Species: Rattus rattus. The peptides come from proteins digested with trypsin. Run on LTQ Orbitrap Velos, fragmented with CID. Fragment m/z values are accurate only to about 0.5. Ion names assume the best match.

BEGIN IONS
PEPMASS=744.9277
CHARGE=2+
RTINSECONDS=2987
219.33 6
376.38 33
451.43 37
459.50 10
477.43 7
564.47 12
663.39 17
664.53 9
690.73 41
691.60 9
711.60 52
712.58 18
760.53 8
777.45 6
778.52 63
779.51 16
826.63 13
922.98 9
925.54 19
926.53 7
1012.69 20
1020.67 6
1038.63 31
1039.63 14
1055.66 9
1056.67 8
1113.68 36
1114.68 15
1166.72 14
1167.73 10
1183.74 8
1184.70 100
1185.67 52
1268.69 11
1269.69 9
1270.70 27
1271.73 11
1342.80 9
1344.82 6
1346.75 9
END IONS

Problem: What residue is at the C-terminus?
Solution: That is lysine (K).

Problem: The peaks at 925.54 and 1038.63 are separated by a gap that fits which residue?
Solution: A gap of 113.09 fits leucine or isoleucine (L/I), residue mass 113.08.

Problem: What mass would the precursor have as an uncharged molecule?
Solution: 1487.841 Da, where the mass equals 2 times (m/z − 1.00728).

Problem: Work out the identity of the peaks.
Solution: y1 (451.43), y2 (564.47), y3 (711.60), y4 (826.63), y6 (1012.69), y7 (1113.68), b1 (376.38), b2 (477.43), b4 (663.39), b5 (778.52), b6 (925.54), b7 (1038.63), b2-H2O (459.50), b5-H2O (760.53), b7-H2O (1020.67), b4 13C (664.53), y3 13C (712.58), b5 13C (779.51), b6 13C (926.53), b7 13C (1039.63), y7 13C (1114.68)

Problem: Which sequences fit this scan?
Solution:
  [iTRAQ8plex]-ATGEDFLK[iTRAQ8plex] | high, 99%

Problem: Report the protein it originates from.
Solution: Epithelial splicing regulatory protein 1 (Esrp1, B2RYD2, Rattus norvegicus), residues 300 to 307.

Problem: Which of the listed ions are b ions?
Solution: b1, b2, b4, b5, b6 and b7.

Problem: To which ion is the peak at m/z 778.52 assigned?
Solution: The signal at m/z 778.52 is annotated b5: the first 5 residues (ATGED), charge 1+.